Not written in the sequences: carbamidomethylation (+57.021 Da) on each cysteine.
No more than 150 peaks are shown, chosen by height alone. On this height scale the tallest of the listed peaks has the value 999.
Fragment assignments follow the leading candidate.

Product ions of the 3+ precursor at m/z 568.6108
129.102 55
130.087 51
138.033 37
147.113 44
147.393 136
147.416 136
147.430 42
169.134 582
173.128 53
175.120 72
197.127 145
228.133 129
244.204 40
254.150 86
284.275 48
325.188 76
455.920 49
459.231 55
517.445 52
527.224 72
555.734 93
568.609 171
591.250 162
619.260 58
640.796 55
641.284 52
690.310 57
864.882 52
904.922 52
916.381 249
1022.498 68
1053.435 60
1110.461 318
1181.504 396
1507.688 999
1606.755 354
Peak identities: 175.120 is y1 | 916.381 is y8 | 1053.435 is y9 | 527.224 is y9++ | 1110.461 is y10 | 555.734 is y10++ | 1181.504 is y11 | 591.250 is y11++ | 640.796 is y12++ | 690.310 is y13++ | 1507.688 is y15 | 1606.755 is y16 | 197.127 is b2 | 254.150 is b3 | 325.188 is b4 | 169.134 is a2 | 568.609 is precursor+++ | 228.133 is internal VGA
Peptide: PVGAVVAGHSEDSGHER
Assignment confidence: 0.99
Mass error: +4.8 ppm
From protein: Uncharacterized protein LOC113496988 (LOC113496988, A0A7E5VVB0)
Organism: Trichoplusia ni
Precursor neutral mass: 1702.811 Da
Order not shown by the fragments: S10-E16

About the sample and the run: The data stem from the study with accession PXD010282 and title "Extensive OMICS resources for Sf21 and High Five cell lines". Species in the dataset: Spodoptera frugiperda and Trichoplusia ni. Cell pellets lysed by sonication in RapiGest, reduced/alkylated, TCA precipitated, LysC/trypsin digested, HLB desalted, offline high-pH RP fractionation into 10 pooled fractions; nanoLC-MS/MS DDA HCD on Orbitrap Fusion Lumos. The sample: strain: High Five; material: cells; extract: tryptic peptides, high pH reversed-phase prefractionated; method: MaxQuant Andromeda peak list, HCD FTMS. Proteins were subjected to digestion with trypsin. Processing: isotope clusters collapsed and converted to charge 1; other peaks left as measured.